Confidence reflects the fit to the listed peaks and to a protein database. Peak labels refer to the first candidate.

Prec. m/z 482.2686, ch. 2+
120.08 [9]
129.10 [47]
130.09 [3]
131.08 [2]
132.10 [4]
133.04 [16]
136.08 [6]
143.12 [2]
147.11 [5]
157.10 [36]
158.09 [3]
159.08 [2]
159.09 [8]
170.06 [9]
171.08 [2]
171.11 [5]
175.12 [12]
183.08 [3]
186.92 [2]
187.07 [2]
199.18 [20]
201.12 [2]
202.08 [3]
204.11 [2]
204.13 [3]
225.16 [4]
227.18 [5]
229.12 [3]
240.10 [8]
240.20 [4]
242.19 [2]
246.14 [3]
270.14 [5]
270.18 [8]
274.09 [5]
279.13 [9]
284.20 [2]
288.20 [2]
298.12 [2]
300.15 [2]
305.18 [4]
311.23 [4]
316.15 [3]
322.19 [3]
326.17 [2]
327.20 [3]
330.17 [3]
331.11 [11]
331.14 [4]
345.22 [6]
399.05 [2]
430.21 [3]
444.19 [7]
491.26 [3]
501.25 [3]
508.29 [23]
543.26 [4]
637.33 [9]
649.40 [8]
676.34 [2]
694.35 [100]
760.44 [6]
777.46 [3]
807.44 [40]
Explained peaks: y1 at 175.12 | y2 at 288.20 | y3 at 345.22 | y4 at 508.29 | y5 at 637.33 | y6 at 694.35 | y7 at 807.44 | b1 at 157.10 | b2 at 270.18 | b3 at 327.20 | y1-NH3 at 158.09 | y4-NH3 at 491.26 | a1 at 129.10 | a2 at 242.19 | internal IG-CO at 143.12 | internal GE-CO at 159.08 | internal IG at 171.11 | internal GE at 187.07 | internal IGE at 300.15 | Imm-Y at 136.08
Candidate: [Carbamyl]-LIGEYGLR (90%)
Elemental formula: C43H70N12O13 | Calculated mass: 962.5185 Da | Share of listed intensity explained: 59% | Backbone bonds with an ion: 7 of 7 | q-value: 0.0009 | Protein's organism: Homo sapiens | Measured neutral mass: 962.523 Da

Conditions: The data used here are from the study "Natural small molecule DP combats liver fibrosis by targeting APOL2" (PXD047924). The sample comes from Homo sapiens. Sample details: strain: LX-2; material: hepatic stellate cell lysate (in vitro labeling); comparison: 10 µM DP-PT probe versus 10 µM DP-PT probe plus 50 µM DP. Cleavage enzyme: trypsin. For these measurements the instrument was Q Exactive and fragmentation was done by HCD.